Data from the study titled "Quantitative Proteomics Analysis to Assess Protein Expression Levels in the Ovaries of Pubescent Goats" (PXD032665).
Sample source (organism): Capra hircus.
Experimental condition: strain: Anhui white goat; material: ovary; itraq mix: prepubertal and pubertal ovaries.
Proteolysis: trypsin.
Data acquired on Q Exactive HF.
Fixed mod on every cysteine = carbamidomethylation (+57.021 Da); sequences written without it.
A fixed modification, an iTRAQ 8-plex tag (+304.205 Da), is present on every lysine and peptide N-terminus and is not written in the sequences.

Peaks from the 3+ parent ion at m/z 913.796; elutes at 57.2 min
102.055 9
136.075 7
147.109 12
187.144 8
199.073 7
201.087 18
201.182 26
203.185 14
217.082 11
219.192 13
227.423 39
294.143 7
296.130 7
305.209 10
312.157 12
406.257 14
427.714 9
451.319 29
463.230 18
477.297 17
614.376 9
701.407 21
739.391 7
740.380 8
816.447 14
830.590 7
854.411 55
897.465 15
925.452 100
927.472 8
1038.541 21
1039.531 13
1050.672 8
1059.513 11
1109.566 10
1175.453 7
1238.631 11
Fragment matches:
  451.319 y1
  614.376 y2
  701.407 y3
  816.447 y4
  1059.513 y6
  406.257 b1
  477.297 b2
  739.391 b4
  854.411 b5
  925.452 b6
  1038.541 b7
  1109.566 b8
  1238.631 b9
  927.472 y5-H2O
  201.087 AE internal
  217.082 DT internal
  102.055 imm(E)
  136.075 imm(Y)
  305.209 cleaved tag
Top candidate: TAFDDAIAELDTLNEDSYK
Chance of being right: 99%
Formula: C106[13C]14H187N27[15N]2O43
Bonds covered: 13 of 18
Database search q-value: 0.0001
Source protein: Tyrosine 3-monooxygenase/tryptophan 5-monooxygenase activation protein gamma (YWHAG, A0A452G3B3)
Protein positions: 199-217
Observed mass: 2738.366 Da